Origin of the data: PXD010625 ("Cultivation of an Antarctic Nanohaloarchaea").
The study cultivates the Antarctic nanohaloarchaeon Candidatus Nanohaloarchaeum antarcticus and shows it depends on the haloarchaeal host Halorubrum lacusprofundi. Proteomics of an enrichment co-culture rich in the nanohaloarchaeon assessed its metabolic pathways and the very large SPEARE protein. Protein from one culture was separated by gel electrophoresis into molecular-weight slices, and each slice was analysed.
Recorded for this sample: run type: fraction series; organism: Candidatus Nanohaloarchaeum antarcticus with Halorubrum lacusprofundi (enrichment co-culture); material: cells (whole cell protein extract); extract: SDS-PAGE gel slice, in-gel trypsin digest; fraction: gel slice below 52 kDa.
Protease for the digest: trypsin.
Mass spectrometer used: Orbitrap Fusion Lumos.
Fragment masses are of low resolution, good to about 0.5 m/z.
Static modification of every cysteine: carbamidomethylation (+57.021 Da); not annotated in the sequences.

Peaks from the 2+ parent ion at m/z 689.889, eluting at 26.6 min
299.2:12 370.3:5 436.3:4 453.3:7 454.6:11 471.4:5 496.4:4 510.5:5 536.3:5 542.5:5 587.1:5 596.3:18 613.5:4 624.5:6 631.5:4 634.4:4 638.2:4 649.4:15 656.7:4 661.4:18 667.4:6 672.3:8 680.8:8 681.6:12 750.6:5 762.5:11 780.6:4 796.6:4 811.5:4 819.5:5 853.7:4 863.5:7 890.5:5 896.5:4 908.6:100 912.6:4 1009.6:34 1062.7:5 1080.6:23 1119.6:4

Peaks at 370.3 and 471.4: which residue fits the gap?
A gap of 101.1 fits threonine (T), residue mass 101.0.

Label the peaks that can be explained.
510.5 [y4] | 811.5 [y7 +EAT] | 908.6 [y8 +P] | 454.6 [y8^2+] | 1009.6 [y9 +T] | 1080.6 [y10 +A] | 299.2 [b3 +LGQ] | 370.3 [b4 +A] | 471.4 [b5 +T] | 1119.6 [b11] | 890.5 [y8-H2O] | 1062.7 [y10-H2O] | 453.3 [b5-H2O] | 750.6 [b8-H2O] | 680.8 [prec-H2O^2+]

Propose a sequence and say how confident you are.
{"LGQATPEATHLIK": "secure, 99%"}

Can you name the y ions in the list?
y4, y7, y8, y9 and y10.

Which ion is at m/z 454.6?
The signal at m/z 454.6 is annotated y8^2+: the last 8 residues (PEATHLIK), charge 2+.